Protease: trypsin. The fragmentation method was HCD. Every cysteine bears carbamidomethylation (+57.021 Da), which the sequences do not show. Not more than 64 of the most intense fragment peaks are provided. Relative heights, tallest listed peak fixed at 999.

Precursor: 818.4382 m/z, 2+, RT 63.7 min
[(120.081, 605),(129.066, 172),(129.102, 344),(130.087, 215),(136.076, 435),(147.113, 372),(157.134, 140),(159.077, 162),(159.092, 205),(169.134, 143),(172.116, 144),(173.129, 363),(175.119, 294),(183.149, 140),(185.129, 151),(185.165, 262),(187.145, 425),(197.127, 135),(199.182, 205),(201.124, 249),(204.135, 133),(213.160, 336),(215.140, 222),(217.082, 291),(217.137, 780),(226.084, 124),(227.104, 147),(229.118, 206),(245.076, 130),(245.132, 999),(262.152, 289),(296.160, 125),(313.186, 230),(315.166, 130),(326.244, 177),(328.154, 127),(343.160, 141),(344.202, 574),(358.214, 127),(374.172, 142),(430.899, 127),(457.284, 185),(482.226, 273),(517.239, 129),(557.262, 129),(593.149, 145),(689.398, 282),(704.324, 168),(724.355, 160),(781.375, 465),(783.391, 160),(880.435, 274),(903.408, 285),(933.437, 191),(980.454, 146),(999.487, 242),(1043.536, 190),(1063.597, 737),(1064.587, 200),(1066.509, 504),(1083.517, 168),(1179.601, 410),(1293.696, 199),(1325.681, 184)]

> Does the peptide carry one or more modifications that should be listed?
No modifications to list.

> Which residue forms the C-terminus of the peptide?
K, lysine.

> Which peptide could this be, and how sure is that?
MIVLLGEVGGVEEYK - high, 99%

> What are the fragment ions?
147.113 y1 | 724.355 y6 | 781.375 y7 | 880.435 y8 | 1066.509 y10 | 1179.601 y11 | 245.132 b2 | 344.202 b3 | 457.284 b4 | 129.102 y1-H2O | 130.087 y1-NH3 | 217.137 a2 | 313.186 internal-VGGV | 326.244 internal-IVL | 343.160 internal-GEVG | 136.076 Y immonium

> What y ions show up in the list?
y1, y6, y7, y8, y10 and y11.

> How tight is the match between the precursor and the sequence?
Compared with the calculated m/z (818.4367), the error amounts to +1.8 ppm.